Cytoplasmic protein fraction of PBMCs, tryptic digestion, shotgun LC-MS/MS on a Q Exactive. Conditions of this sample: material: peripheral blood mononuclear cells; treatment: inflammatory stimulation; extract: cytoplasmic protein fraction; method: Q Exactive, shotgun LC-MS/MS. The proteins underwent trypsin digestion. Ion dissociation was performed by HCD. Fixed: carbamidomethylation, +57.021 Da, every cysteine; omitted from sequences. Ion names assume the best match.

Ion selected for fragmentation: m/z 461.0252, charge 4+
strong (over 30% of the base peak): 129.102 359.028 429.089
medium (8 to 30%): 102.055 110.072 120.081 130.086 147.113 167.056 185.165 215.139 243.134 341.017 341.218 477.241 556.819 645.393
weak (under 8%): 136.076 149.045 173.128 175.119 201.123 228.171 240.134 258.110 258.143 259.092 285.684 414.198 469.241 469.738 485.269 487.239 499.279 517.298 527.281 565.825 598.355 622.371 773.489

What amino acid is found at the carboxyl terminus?
K, that is, lysine.

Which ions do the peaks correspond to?
Imm-E 102.055, y1-H2O 129.102, y1-NH3 130.086, y1 147.113, b2 228.171, y2-NH3 258.143, b4 485.269, y4 517.298, y9-H2O++ 556.819, y9++ 565.825, b5 598.355, y10++ 622.371, y5 645.393, y6 773.489

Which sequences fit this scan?
#1 VKQELLEEVKKELQK | 0.99

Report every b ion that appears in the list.
b2, b4 and b5.